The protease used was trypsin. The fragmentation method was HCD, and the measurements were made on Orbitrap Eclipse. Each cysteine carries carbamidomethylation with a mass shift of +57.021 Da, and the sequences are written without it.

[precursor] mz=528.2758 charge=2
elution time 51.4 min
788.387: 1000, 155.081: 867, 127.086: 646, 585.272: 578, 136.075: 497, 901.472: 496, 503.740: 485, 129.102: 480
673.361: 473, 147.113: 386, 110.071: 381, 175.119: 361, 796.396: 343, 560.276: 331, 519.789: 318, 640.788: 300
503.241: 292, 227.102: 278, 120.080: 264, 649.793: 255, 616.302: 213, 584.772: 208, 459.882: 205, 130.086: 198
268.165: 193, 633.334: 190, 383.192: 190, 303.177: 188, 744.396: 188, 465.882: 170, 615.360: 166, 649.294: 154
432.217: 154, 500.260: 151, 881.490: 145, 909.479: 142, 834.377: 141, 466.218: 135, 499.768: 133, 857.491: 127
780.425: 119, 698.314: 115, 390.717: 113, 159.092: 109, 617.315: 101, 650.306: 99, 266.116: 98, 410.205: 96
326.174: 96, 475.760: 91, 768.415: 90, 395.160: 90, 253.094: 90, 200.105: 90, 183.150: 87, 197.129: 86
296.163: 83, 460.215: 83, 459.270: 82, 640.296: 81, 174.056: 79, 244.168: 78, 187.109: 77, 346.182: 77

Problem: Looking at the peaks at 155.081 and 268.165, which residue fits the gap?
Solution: The gap amounts to 113.084; the matching residue is leucine or isoleucine (L/I) at residue mass 113.084.

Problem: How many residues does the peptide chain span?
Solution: 9 amino acid residues.

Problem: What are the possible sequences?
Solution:
* GPLDLQEQR (99%)

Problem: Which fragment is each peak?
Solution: 788.387 (y6) | 155.081 (b2) | 127.086 (a2) | 901.472 (y7) | 673.361 (y5) | 175.119 (y1) | 560.276 (y4) | 268.165 (b3) | 383.192 (b4) | 303.177 (y2) | 432.217 (y3) | 499.768 (y8(2+))

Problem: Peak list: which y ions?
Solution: y1, y2, y3, y4, y5, y6, y7 and y8.

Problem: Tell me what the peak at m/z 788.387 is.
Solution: Ion: y6. m/z: 788.387. Corresponds to the last 6 residues (DLQEQR), charge 1+.